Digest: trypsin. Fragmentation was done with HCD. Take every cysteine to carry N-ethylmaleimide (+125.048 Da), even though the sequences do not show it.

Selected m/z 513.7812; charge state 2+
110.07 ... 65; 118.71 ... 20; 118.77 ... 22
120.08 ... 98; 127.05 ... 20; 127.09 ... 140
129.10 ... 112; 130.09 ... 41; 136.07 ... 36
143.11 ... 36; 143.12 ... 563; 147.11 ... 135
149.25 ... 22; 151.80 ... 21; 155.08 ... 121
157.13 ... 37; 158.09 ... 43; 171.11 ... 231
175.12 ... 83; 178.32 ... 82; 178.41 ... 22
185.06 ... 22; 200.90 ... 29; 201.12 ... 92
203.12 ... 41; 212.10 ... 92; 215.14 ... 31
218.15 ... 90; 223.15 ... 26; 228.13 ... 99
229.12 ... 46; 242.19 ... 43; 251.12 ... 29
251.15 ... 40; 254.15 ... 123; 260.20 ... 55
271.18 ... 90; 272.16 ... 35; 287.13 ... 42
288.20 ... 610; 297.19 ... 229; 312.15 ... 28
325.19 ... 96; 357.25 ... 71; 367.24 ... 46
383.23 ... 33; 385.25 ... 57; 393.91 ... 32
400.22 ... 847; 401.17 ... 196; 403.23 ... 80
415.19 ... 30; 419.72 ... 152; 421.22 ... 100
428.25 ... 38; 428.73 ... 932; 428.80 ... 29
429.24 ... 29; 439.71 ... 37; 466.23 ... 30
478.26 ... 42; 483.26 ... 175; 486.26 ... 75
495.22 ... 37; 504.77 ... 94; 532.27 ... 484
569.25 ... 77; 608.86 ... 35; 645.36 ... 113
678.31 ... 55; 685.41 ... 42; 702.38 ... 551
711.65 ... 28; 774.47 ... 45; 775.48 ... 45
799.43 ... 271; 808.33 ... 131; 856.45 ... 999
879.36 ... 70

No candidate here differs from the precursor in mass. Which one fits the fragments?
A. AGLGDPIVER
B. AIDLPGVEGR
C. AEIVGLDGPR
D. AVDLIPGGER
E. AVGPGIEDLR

E

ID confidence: 99%
What each peak is: 127.09 -> int GP-CO; 143.12 -> a2; 155.08 -> int GP; 158.09 -> y1-NH3; 171.11 -> b2; 175.12 -> y1; 201.12 -> int DL-CO; 212.10 -> int GPG; 228.13 -> b3; 229.12 -> int DL; 254.15 -> int VGP; 271.18 -> y2-NH3; 288.20 -> y2; 297.19 -> a4; 325.19 -> b4; 400.22 -> y7^2; 403.23 -> y3; 419.72 -> y8-H2O^2; 428.73 -> y8^2; 478.26 -> y9^2; 504.77 -> prec-H2O^2; 532.27 -> y4; 645.36 -> y5; 702.38 -> y6; 799.43 -> y7; 856.45 -> y8